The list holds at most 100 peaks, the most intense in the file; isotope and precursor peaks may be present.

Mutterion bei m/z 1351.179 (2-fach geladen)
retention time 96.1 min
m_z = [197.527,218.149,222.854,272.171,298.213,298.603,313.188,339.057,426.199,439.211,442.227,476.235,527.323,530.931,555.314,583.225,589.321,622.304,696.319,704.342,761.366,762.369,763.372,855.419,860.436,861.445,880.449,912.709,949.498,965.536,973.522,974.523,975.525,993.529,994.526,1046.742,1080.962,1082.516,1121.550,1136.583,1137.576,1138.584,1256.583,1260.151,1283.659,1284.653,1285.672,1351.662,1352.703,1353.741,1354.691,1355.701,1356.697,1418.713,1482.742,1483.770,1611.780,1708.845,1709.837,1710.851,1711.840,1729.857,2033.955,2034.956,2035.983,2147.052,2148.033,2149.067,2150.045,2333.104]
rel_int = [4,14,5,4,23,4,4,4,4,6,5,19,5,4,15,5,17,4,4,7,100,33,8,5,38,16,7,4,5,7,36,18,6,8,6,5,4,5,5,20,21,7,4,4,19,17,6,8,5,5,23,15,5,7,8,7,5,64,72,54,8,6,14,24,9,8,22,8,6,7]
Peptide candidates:
1. AILAGELD[Dehydrated]DLPEQAFYLVGDIEEAK, 0.45
2. AILAGELDD[Dehydrated]LPEQAFYLVGDIEEAK, 0.45
Same sequence; the site is what is uncertain.
Protein: ATP synthase subunit beta (atpD, P26527); Protein's organism: Synechocystis sp.
Peaks accounted for (first sequence): 218.15 = y2, 298.21 = b3, 426.20 = int. PEQA, 476.24 = y4, 527.32 = a6, 555.31 = b6, 589.32 = y5, 704.34 = y6, 761.37 = y7, 762.37 = y7 isotope, 763.37 = y7 2nd isotope, 860.44 = y8, 861.45 = y8 isotope, 880.45 = b9, 965.54 = a10, 973.52 = y9, 974.52 = y9 isotope, 975.53 = y9 2nd isotope, 993.53 = b10, 994.53 = b10 isotope, 1136.58 = y10, 1283.66 = y11, 1284.65 = y11 isotope, 1354.69 = y12, 1355.70 = y12 isotope, 1356.70 = y12 2nd isotope, 1418.71 = b14, 1482.74 = y13, 1611.78 = y14, 1708.85 = y15, 1709.84 = y15 isotope, 1710.85 = y15 2nd isotope, 1711.84 = y15 3rd isotope, 2033.96 = y18, 2034.96 = y18 isotope, 2147.05 = y19, 2333.10 = y21

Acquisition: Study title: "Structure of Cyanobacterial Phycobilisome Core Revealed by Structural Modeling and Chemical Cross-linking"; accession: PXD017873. The sample originates from Synechocystis sp. PCC 6803 substr. GT-S. Recorded for this sample: treatment: BS3 chemical cross-linking. The peptides result from digestion with trypsin. MS used: Q Exactive HF.